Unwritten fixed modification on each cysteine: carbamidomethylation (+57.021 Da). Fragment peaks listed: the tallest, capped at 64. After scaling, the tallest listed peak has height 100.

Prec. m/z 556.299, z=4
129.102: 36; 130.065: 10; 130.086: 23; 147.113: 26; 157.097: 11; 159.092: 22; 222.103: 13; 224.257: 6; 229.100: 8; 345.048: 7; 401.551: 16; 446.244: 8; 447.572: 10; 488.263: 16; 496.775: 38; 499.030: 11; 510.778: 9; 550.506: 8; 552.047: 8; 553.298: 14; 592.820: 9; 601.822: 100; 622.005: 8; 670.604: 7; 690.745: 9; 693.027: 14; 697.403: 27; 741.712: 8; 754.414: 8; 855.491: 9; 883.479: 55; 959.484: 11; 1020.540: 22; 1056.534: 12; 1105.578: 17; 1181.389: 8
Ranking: {"[Carbamyl]-GEIRVVWHPSGTERVISEK": "35%", "something unlisted": "65%"}
Observed mass: 2221.167 Da
Ions assigned:
y11²⁺	601.822
b7	883.479
y1-H2O	129.102
b6	697.403
y1	147.113
y1-NH3	130.086
b8	1020.540
W immonium	159.092
y10	1105.578
y11³⁺	401.551
y10²⁺	553.298
y17⁴⁺	499.030
b8²⁺	510.778
y11-H2O²⁺	592.820
parent-NH3⁴⁺	552.047

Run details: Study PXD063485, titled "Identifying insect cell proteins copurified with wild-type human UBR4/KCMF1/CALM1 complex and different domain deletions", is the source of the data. The sample under study is from Trichoplusia ni. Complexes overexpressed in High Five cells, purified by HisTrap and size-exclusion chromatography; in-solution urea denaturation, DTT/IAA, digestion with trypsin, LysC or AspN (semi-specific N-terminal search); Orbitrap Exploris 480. The sample: strain: High Five cells; material: purified recombinant human UBR4/KCMF1/CALM1 complex with copurified insect proteins; extract: HisTrap affinity and size-exclusion purification. Peptides were generated by digestion with trypsin. The spectra come from Orbitrap Exploris 480, and fragmentation was by HCD.